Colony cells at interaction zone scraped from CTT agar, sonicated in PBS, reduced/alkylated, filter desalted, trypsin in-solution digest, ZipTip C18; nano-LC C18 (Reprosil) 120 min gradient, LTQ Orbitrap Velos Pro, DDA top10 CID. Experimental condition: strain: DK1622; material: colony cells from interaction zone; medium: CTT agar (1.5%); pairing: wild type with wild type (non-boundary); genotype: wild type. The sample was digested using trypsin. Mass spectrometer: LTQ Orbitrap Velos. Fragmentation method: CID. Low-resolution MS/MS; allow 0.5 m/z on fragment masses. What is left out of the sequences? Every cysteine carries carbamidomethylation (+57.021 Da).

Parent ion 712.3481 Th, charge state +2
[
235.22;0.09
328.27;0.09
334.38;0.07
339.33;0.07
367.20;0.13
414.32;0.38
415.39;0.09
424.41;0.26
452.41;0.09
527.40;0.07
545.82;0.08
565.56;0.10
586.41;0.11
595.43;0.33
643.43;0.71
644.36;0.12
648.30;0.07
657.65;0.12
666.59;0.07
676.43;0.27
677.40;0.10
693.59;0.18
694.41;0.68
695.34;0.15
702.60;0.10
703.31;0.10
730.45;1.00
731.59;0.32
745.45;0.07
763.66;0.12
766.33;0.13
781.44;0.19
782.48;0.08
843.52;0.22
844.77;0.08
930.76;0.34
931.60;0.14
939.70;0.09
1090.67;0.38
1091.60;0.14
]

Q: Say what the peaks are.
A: 643.43 is y5, 730.45 is y6, 843.52 is y7, 930.76 is y8, 1090.67 is y9, 545.82 is y9++, 595.43 is y10++, 235.22 is b2, 334.38 is b3, 694.41 is b6, 781.44 is b7, 586.41 is y10-H2O++, 676.43 is b6-H2O, 703.31 is p-H2O++, 644.36 is y5 isotope, 677.40 is b6-H2O isotope, 695.34 is b6 isotope, 731.59 is y6 isotope, 782.48 is b7 isotope, 931.60 is y8 isotope, 1091.60 is y9 isotope

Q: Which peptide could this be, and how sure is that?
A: AYVCSLSPEEIR [99%]

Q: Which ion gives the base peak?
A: m/z: 730.45 | Ion: y6 | Description: the last 6 residues (SPEEIR), charge 1+